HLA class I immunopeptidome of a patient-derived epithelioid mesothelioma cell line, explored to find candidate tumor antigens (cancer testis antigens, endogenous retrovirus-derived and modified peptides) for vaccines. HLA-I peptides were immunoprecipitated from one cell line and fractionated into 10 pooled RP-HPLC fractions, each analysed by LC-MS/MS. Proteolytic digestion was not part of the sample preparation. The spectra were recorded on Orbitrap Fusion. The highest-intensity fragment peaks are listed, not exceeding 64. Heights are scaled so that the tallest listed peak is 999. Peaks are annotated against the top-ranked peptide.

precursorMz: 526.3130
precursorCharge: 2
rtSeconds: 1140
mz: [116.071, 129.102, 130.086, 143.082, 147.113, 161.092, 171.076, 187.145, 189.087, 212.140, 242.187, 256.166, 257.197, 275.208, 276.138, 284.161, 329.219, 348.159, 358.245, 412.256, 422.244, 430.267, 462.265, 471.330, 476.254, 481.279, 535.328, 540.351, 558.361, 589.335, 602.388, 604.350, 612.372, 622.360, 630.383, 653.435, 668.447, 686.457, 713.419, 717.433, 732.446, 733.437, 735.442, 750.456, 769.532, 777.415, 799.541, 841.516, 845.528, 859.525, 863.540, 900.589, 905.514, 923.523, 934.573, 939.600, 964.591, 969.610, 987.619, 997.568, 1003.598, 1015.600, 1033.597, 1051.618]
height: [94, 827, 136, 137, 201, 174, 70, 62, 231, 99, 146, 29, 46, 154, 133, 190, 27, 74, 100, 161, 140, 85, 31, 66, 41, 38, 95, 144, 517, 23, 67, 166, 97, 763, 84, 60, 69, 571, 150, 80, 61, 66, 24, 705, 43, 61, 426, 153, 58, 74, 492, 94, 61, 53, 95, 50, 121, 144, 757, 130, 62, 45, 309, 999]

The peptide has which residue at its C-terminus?
Lysine (K)

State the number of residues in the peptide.
It contains 9 residues.

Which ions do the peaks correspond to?
147.113 y1 +K, 275.208 y2 +K, 422.244 y3 +M[+15.9949], 535.328 y4 +I, 622.360 y5 +S, 750.456 y6 +K, 863.540 y7 +L, 964.591 y8 +T, 189.087 b2 +ST, 430.267 b4 +LK, 630.383 b6 +SI, 777.415 b7 +M[+15.9949], 905.514 b8 +K, 129.102 y1-H2O, 130.086 y1-NH3, 257.197 y2-H2O, 358.245 y3-CH4SO, 471.330 y4-CH4SO, 558.361 y5-CH4SO, 604.350 y5-H2O, 686.457 y6-CH4SO, 732.446 y6-H2O, 799.541 y7-CH4SO, 845.528 y7-H2O, 900.589 y8-CH4SO, 171.076 b2-H2O, 284.161 b3-H2O, 412.256 b4-H2O, 612.372 b6-H2O, 713.419 b7-CH4SO, 841.516 b8-CH4SO, 161.092 a2, 602.388 a6, 1051.618 precursor, 329.219 internal LKS, 348.159 internal SIM[+15.9949], 476.254 internal KSIM[+15.9949]

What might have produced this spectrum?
{"STLKSIM[+15.9949]KK": "very strong"}

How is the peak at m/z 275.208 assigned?
m/z: 275.208 | Ion: y2 | Description: the last 2 residues (KK), charge 1+

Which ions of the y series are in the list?
y1, y2, y3, y4, y5, y6, y7 and y8.